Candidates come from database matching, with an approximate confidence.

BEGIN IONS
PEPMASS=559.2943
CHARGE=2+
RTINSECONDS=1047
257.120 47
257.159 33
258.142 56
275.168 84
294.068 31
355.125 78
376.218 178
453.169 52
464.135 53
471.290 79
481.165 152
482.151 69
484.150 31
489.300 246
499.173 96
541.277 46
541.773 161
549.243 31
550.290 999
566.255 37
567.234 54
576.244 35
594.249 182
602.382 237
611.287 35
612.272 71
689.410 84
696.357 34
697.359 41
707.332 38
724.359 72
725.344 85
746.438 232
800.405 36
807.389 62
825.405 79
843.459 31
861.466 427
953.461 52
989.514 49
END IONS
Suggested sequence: QQDGSILTQK
Chance of being right: 99%
Competing matches: none found
Mods: none; Formula: C46H80N14O18; Calculated mass: 1116.5775 Da; Mass error: -3.1 ppm; Share of listed intensity explained: 75%; Bond coverage: 8 of 9; Observed mass: 1116.574 Da; Order not shown by the fragments: Q9-K10
Fragment annotation:
ion	m/z
precursor-H2O^2+	550.290
y8	861.466
y4	489.300
y5	602.382
y7	746.438
y3	376.218
b5-NH3	499.173
b7-NH3	725.344
y6	689.410
y2	275.168
y4-H2O	471.290
b8-H2O	825.405
b3-NH3	355.125
b7-H2O	724.359
b6-NH3	612.272
y2-NH3	258.142
b9-H2O	953.461
y9	989.514
b2	257.120
b6-H2O	611.287
y2-H2O	257.159
y8-H2O	843.459

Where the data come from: The sample analysed here came from Mycobacterium phage Bxb1. Conditions of this sample: material: purified phage particles; extract: SDS lysate, S-trap tryptic digest. Digested with trypsin. Spectra were acquired on timsTOF Pro 2.